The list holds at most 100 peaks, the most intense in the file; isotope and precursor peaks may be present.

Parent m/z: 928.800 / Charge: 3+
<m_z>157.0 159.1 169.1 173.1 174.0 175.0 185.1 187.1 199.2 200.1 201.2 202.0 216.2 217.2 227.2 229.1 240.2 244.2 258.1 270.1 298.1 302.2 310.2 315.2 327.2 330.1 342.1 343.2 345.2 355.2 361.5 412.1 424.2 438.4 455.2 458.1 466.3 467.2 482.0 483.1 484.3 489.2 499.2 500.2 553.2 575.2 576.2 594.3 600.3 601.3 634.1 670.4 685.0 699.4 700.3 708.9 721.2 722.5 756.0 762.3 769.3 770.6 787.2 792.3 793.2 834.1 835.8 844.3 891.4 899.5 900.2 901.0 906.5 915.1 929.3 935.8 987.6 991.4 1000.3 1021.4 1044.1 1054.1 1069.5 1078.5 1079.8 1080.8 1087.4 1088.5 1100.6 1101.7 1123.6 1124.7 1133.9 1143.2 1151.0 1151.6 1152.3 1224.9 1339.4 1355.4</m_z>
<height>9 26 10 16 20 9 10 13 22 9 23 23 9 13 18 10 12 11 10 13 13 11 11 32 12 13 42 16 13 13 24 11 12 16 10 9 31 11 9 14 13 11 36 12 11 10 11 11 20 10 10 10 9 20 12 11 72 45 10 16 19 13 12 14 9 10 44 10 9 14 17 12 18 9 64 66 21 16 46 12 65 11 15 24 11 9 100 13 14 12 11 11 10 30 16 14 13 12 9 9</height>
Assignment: [Myristoyl]-GSEQSSEAESRPNDLNSSVTPSPAK
How sure: leaning, 75%
Precursor neutral mass: 2783.378 Da
Fragment ions:
y(3) 315.2
y(5) 499.2
y(6) 600.3
y(10) 987.6
y(11) 1100.6
y(16)²⁺ 835.8
y(17)²⁺ 900.2
y(18)²⁺ 935.8
y(21)²⁺ 1087.4
y(22)²⁺ 1151.0
b(2) 355.2
b(15)²⁺ 899.5
y(3)-NH3 298.1
b(3)-H2O 466.3
b(4)-H2O 594.3
a(1) 240.2
y(7) or b(5) 699.4
y(19)²⁺ or b(17)²⁺ 1000.3
b(3)-H2O+i 467.2
y(5)+i 500.2
y(6)+i 601.3
y(11)+i 1101.7

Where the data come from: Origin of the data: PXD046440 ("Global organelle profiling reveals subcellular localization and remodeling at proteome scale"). The study's record names Homo sapiens and Human coronavirus OC43. Native immunoprecipitation of endogenously tagged proteins from HEK293 cells, on-bead tryptic digestion; reverse-phase nanoLC (EasyNano 1200) coupled to Orbitrap Fusion Lumos. Sample conditions: strain: HEK293; material: cells. The sample was digested using trypsin. Data were collected with HCD fragmentation on Orbitrap Fusion Lumos. Low-resolution MS/MS; allow 0.5 m/z on fragment masses.